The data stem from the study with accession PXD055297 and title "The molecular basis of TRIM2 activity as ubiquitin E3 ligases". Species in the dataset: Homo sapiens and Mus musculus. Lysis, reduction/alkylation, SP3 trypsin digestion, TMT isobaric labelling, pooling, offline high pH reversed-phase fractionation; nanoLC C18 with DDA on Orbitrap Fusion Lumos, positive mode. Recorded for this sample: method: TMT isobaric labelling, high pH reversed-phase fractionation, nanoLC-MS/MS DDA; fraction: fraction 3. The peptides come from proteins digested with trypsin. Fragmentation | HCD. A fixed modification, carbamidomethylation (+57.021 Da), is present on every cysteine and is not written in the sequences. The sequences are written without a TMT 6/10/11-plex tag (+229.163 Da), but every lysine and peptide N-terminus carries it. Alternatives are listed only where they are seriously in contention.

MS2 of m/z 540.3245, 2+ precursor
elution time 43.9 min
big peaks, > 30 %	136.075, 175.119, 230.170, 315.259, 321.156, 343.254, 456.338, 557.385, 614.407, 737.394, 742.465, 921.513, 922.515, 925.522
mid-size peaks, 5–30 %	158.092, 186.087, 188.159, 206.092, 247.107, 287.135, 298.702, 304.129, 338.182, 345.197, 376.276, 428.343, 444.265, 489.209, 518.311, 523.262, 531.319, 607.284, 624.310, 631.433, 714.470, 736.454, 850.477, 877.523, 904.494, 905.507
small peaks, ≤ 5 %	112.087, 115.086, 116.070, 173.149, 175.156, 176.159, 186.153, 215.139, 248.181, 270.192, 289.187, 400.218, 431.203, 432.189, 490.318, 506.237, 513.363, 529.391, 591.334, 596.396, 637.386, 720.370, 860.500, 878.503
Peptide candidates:
  LLTGQYR (99%)
PTMs: only the fixed ones | Mass error: +0.6 ppm | Matched intensity: 61% | Cleavages seen: 6 of 6 | Protein match: Signal recognition particle receptor subunit beta (Srprb, P47758) | Position in protein: 82-88
Marked peaks: y1 at 175.12; y2 at 338.18; y4 at 523.26; y5 at 624.31; y6 at 737.39; b1 at 343.25; b2 at 456.34; b3 at 557.39; b4 at 614.41; b5 at 742.47; y1-NH3 at 158.09; y2-NH3 at 321.16; y4-NH3 at 506.24; y5-NH3 at 607.28; y6-NH3 at 720.37; b4-H2O at 596.40; a1 at 315.26; a2 at 428.34; a3 at 529.39; a5 at 714.47; precursor-H2O 2+ at 531.32; internal-GQ at 186.09; internal-LT at 215.14; internal-TGQ at 287.14; internal-LTGQ at 400.22; imm(R-NH3) at 112.09; imm(Y) at 136.08; whole tag at 230.17